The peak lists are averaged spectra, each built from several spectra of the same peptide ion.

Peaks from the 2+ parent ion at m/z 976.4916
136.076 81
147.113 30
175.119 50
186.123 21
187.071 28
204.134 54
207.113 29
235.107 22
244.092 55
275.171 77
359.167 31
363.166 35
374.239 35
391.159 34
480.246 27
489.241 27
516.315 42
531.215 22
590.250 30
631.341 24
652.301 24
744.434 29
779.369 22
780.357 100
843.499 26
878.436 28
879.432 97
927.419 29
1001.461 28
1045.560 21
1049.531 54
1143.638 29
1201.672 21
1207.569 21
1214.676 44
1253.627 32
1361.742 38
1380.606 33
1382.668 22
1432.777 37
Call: DAGFQAFADK[Carboxymethyl]VLDAAVAGK 0.99
Modifications: carboxymethylation on K10; Molecular formula: C87H134N22O29; Matched intensity: 33%; Cleavages seen: 11 of 18; Taxon: Escherichia coli
Annotated peaks: y1 147.113 | y2 204.134 | y3 275.171 | y4 374.239 | y6 516.315 | y7 631.341 | y9 843.499 | b2 187.071 | b3 244.092 | b4 391.159 | b6 590.250 | y2-H2O 186.123 | a4 363.166

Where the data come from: The sample is from Escherichia coli. Tandem mass spectra were obtained by HCD.